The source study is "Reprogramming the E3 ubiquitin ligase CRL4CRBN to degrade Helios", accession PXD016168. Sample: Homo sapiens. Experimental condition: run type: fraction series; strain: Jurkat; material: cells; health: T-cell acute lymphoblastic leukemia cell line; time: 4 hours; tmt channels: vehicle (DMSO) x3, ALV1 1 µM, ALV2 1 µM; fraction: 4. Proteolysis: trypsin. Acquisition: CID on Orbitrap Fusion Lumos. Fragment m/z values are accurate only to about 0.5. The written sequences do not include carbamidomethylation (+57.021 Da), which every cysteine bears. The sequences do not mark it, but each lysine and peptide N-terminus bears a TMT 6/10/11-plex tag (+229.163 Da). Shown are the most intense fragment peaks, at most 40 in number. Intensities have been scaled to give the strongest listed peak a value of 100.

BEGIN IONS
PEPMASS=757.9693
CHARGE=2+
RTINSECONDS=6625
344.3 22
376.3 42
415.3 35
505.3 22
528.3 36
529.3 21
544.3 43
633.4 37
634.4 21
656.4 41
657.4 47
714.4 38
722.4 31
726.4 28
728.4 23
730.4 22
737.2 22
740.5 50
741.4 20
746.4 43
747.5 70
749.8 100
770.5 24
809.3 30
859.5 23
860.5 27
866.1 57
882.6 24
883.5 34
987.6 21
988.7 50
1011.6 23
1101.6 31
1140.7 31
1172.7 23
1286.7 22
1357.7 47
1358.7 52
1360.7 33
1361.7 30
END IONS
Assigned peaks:
y1 +K 376.3
y2 +E 505.3
y3 +Q 633.4
y4 +L 746.4
y5 +L 859.5
y6 +Q 987.6
b1 +N 344.3
b2 +A 415.3
b3 +I 528.3
b4 +Q 656.4
b6 +LL 882.6
y4-18 728.4
precursor-17^2 749.8
Assignment: NAIQLLQEK
Assignment confidence: 99%
PTMs: only the fixed ones | Elemental formula: C62[13C]8H121N15[15N]2O19 | Theoretical neutral mass: 1513.9234 Da | Mass error: +0.4 ppm | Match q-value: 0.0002 | Source protein: CST complex subunit STN1 (STN1, Q9H668) | Location: 269-277 | Measured neutral mass: 1513.924 Da